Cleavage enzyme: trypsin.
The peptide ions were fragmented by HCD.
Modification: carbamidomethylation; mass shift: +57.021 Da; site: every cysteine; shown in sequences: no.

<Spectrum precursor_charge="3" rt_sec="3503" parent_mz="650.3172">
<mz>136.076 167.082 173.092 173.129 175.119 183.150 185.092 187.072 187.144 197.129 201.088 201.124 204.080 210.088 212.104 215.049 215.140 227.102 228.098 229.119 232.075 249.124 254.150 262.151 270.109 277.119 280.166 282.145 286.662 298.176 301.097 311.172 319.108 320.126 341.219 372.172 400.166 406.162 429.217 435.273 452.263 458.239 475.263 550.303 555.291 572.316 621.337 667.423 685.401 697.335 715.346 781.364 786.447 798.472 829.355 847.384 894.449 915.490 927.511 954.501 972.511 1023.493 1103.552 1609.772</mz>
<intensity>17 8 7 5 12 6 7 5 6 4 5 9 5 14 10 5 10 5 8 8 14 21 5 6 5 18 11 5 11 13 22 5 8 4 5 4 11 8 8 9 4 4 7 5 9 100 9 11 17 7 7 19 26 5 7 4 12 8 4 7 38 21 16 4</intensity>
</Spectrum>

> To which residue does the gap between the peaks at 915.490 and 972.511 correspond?
Here the gap is 57.021, a match for glycine (G) with its residue mass of 57.021.

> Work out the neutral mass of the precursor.
Taking the proton mass 1.00728 off the m/z and then multiplying by 3 gives 1947.930 Da.

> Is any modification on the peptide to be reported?
Modifications to report: none.

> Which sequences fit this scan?
ACSVPSLMMGETLPNVSR - firm

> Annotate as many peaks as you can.
167.082 internal-PS-H2O, 173.129 internal-SL-CO, 175.119 y1, 185.092 internal-PS, 187.072 internal-GE, 187.144 internal-TL-CO, 197.129 internal-VP, 201.124 internal-SL, 204.080 a2, 212.104 internal-PN, 215.140 internal-TL, 232.075 b2, 262.151 y2, 280.166 internal-PSL-H2O, 286.662 y5++, 298.176 internal-PSL, 301.097 b3-H2O, 311.172 internal-PNV, 319.108 b3, 400.166 b4-H2O, 429.217 internal-PSLM, 458.239 y4-NH3, 475.263 y4, 555.291 y5-NH3, 572.316 y5, 685.401 y6, 697.335 b7-H2O, 715.346 b7, 786.447 y7, 915.490 y8, 954.501 y9-H2O, 972.511 y9, 1103.552 y10

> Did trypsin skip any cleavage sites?
Zero.

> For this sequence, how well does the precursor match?
m/z (calc) = 650.3145; error = +4.2 ppm.

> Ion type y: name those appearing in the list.
y1, y2, y4, y5, y6, y7, y8, y9 and y10.